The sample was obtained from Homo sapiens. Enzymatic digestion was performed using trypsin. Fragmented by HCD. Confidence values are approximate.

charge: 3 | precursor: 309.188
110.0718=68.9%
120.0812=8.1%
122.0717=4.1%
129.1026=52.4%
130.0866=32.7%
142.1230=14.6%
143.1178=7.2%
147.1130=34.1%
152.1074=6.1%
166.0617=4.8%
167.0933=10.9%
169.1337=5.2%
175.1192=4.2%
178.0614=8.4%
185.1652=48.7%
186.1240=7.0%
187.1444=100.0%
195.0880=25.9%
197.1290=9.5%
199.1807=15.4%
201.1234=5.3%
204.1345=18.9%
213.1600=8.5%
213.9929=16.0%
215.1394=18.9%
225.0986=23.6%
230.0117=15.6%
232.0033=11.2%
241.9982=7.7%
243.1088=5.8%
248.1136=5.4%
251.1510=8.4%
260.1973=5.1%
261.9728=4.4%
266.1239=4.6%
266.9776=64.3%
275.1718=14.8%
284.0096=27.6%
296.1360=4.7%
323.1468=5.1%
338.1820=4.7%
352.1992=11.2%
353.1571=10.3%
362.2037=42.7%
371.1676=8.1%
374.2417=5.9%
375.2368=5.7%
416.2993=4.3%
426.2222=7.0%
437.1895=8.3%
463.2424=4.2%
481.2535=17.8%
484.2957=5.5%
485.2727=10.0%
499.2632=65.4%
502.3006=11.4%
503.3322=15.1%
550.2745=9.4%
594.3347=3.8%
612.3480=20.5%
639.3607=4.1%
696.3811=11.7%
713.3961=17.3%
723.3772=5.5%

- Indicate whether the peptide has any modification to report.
  No modification to report.

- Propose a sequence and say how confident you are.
  VLTIHSAGK
Confidence: very high

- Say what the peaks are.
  {"110.0718": "Imm-H", "499.2632": "y5", "129.1026": "y1-18", "185.1652": "a2", "362.2037": "y4", "147.1130": "y1", "130.0866": "y1-17", "612.3480": "y6", "204.1345": "y2", "481.2535": "y5-18", "713.3961": "y7", "275.1718": "y3", "352.1992": "int(TIH)", "353.1571": "int(HSAG)", "213.1600": "b2", "186.1240": "y2-18", "338.1820": "int(IHS)", "296.1360": "int(HSA)", "594.3347": "y6-18"}

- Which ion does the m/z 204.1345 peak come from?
  m/z 204.1345: y2, the last 2 residues (GK), charge 1+.

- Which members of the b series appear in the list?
  b2.

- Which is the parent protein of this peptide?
  Protein mono-ADP-ribosyltransferase PARP16 (PARP16, Q8N5Y8), residues 94 to 102.

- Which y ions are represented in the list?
  y1, y2, y3, y4, y5, y6 and y7.